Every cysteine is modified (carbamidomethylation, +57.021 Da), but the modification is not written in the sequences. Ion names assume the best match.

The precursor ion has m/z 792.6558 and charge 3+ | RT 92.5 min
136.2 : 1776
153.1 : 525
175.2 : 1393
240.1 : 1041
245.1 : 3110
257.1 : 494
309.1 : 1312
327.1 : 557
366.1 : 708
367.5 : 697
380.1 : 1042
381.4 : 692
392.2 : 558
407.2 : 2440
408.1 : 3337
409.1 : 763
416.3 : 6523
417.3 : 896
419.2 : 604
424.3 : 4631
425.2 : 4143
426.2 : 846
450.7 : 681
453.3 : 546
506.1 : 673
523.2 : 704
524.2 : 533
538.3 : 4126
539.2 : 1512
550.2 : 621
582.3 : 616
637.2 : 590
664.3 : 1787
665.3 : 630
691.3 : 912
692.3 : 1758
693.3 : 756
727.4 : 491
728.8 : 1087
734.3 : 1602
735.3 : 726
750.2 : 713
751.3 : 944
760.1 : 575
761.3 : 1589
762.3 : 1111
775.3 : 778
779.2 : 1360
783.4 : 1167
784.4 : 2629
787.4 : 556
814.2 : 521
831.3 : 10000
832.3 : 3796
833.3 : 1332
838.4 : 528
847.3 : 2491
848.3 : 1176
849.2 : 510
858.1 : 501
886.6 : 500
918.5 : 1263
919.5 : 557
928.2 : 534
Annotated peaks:
mz,ion
136.2,imm. Y
175.2,y1
240.1,b2-NH3
257.1,b2
407.2,b3-NH3
416.3,y7²⁺
419.2,y3
506.1,b4-NH3
523.2,b4
538.3,y9²⁺
637.2,y5
664.3,b7-H3PO4
665.3,b7-H3PO4 iso1
691.3,b6
734.3,y6
735.3,y6 iso1
751.3,b8-H3PO4
831.3,y7
832.3,y7 iso1
838.4,b9-H3PO4
918.5,y17-H2O²⁺ or b9-H2O
Interpretation: QQS[Phospho]VPAASSYDSPM[Oxidation]PPSMEDR
Chance of being right: 0.40
Close rivals: QQSVPAASSYDS[Phospho]PM[Oxidation]PPSMEDR, probability 0.25; QQSVPAASS[Phospho]YDSPM[Oxidation]PPSMEDR, probability 0.15; QQSVPAASSY[Phospho]DSPM[Oxidation]PPSMEDR, probability 0.10
Same sequence; the site is what is uncertain.

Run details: Cleaved with trypsin. Precursors were fragmented using HCD. Fragment m/z values are accurate only to about 0.5.